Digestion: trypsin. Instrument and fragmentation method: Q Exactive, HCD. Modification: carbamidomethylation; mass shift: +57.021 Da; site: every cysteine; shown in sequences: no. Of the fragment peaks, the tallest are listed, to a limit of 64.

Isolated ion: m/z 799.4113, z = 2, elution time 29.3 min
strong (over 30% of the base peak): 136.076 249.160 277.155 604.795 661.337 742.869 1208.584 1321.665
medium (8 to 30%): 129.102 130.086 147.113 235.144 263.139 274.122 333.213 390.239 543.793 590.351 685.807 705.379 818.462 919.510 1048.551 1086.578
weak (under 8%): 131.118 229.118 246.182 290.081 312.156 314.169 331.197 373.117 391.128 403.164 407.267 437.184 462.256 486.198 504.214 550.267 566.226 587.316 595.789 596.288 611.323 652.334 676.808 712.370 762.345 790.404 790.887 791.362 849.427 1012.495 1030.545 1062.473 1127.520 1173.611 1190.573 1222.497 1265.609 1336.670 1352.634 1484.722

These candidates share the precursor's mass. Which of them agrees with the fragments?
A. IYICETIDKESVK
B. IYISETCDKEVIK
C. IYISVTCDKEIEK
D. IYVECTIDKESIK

A, peptide IYICETIDKESVK. Count the b and y ions that match: 20 for A, 9 for B, 9 for C and 6 for D.

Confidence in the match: confident, 99%
Labelled peaks:
| m/z | ion |
|---|---|
| 129.102 | y1-H2O |
| 130.086 | y1-NH3 |
| 136.076 | immonium Y |
| 147.113 | y1 |
| 229.118 | int(ID) |
| 246.182 | y2 |
| 249.160 | a2 |
| 274.122 | int(IC) |
| 277.155 | b2 |
| 290.081 | int(CE) |
| 333.213 | y3 |
| 373.117 | int(CET-H2O) |
| 390.239 | b3 |
| 391.128 | int(CET) |
| 403.164 | int(ICE) |
| 437.184 | int(YIC) |
| 462.256 | y4 |
| 504.214 | int(ICET) |
| 550.267 | b4 |
| 566.226 | int(YICE) |
| 590.351 | y5 |
| 595.789 | y10-H2O++ |
| 596.288 | y10-NH3++ |
| 604.795 | y10++ |
| 652.334 | y11-H2O++ |
| 661.337 | y11++ |
| 705.379 | y6 |
| 742.869 | y12++ |
| 762.345 | b6-H2O |
| 790.404 | precursor-H2O++ |
| 818.462 | y7 |
| 919.510 | y8 |
| 1030.545 | y9-H2O |
| 1048.551 | y9 |
| 1190.573 | y10-H2O |
| 1208.584 | y10 |
| 1265.609 | b10 |
| 1321.665 | y11 |
| 1352.634 | b11 |
| 1484.722 | y12 |